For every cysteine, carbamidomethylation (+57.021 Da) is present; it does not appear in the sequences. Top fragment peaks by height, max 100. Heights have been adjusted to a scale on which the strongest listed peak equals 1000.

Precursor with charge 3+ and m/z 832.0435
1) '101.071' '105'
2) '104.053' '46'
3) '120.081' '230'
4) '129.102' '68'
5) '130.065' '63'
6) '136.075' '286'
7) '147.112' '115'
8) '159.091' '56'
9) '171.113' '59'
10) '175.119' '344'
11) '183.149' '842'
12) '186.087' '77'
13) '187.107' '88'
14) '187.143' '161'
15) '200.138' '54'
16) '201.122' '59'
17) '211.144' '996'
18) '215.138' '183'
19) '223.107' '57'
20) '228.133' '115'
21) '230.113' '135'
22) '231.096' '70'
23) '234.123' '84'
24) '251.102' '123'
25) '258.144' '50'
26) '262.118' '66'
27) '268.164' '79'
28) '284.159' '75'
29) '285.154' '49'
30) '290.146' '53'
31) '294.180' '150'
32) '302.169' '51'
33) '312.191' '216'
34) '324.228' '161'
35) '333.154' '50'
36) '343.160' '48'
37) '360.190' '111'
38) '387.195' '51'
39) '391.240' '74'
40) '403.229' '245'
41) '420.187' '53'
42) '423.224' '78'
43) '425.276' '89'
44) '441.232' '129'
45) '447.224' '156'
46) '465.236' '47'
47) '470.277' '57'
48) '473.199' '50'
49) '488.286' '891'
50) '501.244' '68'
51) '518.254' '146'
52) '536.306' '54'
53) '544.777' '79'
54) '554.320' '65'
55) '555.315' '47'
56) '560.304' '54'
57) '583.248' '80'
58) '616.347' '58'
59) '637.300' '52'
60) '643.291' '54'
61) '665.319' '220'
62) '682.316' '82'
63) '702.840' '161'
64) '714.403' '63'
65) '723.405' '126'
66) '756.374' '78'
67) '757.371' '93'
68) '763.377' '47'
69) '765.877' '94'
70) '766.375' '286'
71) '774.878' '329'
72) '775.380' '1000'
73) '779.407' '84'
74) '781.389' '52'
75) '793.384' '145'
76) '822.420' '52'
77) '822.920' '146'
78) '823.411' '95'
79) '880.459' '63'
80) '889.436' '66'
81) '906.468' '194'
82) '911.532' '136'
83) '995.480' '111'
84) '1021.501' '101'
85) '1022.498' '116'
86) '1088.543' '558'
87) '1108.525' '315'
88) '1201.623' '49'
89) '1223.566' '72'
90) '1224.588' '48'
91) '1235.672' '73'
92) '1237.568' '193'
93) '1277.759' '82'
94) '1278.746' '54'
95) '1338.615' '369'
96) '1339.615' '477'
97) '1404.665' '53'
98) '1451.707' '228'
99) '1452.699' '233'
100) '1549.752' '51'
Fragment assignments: {"147.112": "y1+ +K", "294.180": "y2+ +F", "391.240": "y3+ +P", "488.286": "y4+ +P", "616.347": "y5+ +Q", "779.407": "y6+ +Y", "880.459": "y7+ +T", "995.480": "y8+ +D", "251.102": "b2+ +YS", "583.248": "b5+ +FNA", "682.316": "b6+ +V", "781.389": "b7+ +V", "129.102": "y1-H2O+", "470.277": "y4-H2O+", "763.377": "b7-H2O+", "223.107": "a2+", "101.071": "immonium Q", "104.053": "immonium M", "120.081": "immonium F", "136.075": "immonium Y"}
Hits:
1. YSFNAVVTQQDMDDTYQPPFK | secure, 99%
Modified residues: none
Share of listed intensity explained: 18%
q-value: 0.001
Neutral mass: 2493.109 Da
Stretches of unproven order: Y1-S2, F3-A5, T8-D13
Likely interfering peptide: IPLTESDLQFDLDR/2 at m/z 831.42, with y1+ 175.119, b2+ 211.144, y2+ 290.146, b3+ 324.228, y3+ 403.229, b4+ 425.276, y4+ 518.254, b5+ 554.320, b7+ 756.374, y6+ 793.384, y7+ 906.468, y9+ 1108.525, y10+ 1237.568, y11+ 1338.615, y12+ 1451.707

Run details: Sample species: Arabidopsis thaliana. Recorded for this sample: material: anthers; time: flower stage 12-15; genotype: QQS overexpression (35S:QQS-Flag); extract: anti-FLAG immunoprecipitation. Proteolysis was carried out with trypsin. The measurements used LTQ as the mass spectrometer and HCD for fragmentation.